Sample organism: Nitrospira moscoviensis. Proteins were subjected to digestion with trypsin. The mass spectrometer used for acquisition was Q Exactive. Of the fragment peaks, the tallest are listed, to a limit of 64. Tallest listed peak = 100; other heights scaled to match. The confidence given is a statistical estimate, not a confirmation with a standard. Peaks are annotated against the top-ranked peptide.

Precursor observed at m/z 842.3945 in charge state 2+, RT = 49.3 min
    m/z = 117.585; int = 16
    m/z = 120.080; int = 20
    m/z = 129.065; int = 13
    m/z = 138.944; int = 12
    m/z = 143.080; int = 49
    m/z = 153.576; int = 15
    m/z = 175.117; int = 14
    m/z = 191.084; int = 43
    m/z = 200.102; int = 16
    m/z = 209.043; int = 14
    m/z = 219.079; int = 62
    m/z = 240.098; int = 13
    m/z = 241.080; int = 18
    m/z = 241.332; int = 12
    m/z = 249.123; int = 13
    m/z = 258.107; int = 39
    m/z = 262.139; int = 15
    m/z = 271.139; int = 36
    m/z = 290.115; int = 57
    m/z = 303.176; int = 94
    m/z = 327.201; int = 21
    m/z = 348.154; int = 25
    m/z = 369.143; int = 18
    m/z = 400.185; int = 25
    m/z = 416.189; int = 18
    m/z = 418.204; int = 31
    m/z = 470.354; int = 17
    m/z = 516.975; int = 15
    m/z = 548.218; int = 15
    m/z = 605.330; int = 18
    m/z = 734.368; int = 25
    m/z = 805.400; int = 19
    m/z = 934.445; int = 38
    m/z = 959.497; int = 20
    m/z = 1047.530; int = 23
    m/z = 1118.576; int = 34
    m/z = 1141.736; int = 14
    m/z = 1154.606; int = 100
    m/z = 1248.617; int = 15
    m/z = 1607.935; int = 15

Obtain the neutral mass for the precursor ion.
The value is 1682.774 Da, the product of (m/z − 1.00728) and 2.

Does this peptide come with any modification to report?
Negative.

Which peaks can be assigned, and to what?
262.139	y2 +DK
605.330	y5 +SQK
734.368	y6 +E
805.400	y7 +A
934.445	y8 +E
1047.530	y9 +I
1118.576	y10 +A
219.079	b2 +SM
290.115	b3 +A
548.218	b5-H2O
191.084	a2
348.154	AFE internal
120.080	imm. F

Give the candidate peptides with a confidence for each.
SMAFEAIEAESQKDK
Match confidence: confident
Another precursor seems to contribute: AAQEQPVLNVVDDQR/2 at m/z 841.43, with b2 143.080, y1 175.117, b3 271.139, y2 303.176, b4 400.185, y3 418.204, y10 1154.606